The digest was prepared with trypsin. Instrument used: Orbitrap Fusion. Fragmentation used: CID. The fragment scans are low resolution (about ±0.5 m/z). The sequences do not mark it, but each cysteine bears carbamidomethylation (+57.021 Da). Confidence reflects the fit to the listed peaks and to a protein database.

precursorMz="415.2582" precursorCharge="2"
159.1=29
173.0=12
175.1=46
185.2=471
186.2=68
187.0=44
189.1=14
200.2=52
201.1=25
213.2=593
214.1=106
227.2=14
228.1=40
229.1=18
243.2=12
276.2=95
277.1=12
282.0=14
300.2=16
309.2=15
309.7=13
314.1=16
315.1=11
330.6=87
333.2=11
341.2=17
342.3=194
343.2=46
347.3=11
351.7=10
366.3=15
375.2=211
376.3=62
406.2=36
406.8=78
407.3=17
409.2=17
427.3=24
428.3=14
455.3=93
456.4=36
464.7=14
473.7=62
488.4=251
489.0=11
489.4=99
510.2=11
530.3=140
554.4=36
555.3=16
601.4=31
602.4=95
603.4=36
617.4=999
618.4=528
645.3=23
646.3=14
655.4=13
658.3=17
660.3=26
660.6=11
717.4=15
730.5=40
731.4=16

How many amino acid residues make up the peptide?
A total of 7 residues.

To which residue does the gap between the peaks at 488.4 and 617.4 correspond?
Delta = 129.0; match: glutamate (E) (residue mass 129.0).

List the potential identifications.
VLEIVTR
Chance of being right: 95%
Other contenders: n/a

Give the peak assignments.
617.4 [y5], 213.2 [b2], 618.4 [y5 isotope], 185.2 [a2], 488.4 [y4], 375.2 [y3], 342.3 [b3], 276.2 [y2], 455.3 [b4], 376.3 [y3 isotope], 175.1 [y1], 730.5 [y6], 456.4 [b4 isotope], 406.2 [prec-H2O 2+], 554.4 [b5], 427.3 [a4], 731.4 [y6 isotope], 555.3 [b5 isotope]

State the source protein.
Uncharacterized protein (AB1Y20_020885, A0AB34JUU1), residues 591 to 597; the same sequence is also encoded elsewhere (other genes: 1).

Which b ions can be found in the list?
b2, b3, b4 and b5.